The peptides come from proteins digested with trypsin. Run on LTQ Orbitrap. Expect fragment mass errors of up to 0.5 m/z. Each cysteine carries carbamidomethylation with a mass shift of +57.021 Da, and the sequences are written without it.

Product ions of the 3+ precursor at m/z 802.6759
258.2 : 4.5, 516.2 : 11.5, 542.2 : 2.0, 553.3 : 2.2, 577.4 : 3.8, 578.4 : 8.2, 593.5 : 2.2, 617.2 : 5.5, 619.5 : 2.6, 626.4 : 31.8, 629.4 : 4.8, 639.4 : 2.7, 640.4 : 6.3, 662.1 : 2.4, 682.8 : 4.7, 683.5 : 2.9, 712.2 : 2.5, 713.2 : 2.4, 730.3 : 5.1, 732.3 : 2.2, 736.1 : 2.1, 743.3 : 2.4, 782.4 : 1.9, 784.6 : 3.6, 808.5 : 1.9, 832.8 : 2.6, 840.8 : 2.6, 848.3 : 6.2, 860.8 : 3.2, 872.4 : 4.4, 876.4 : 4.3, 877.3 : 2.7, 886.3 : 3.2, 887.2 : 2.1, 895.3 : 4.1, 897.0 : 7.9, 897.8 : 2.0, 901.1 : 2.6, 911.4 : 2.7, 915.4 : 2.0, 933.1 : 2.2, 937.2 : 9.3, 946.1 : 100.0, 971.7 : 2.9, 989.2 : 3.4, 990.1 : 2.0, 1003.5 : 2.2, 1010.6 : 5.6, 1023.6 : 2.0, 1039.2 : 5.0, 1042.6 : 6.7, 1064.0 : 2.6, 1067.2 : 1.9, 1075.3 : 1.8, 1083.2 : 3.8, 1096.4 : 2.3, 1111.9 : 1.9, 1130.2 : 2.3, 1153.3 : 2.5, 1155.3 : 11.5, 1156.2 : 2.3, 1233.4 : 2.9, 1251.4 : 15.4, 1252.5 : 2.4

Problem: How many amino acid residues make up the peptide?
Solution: Number of residues: 23.

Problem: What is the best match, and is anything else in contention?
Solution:
1. [-17.0265]-QFAGEPVDSGALPADGDS[+79.9663]PRLDE | 0.99

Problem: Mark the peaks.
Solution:
629.4 → y5
911.4 → y7
1083.2 → y9
1251.4 → y11
626.4 → y11^2
682.8 → y12^2
946.1 → y18^2
1010.6 → y19^2
516.2 → b5
712.2 → b7
1042.6 → b11
1155.3 → b12
578.4 → b12^2
1130.2 → b22^2
577.4 → y11-H3PO4^2
897.0 → y18-H3PO4^2
1023.6 → b21-H3PO4^2
1156.2 → b12 iso1

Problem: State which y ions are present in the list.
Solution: y5, y7, y9, y11, y12, y18 and y19.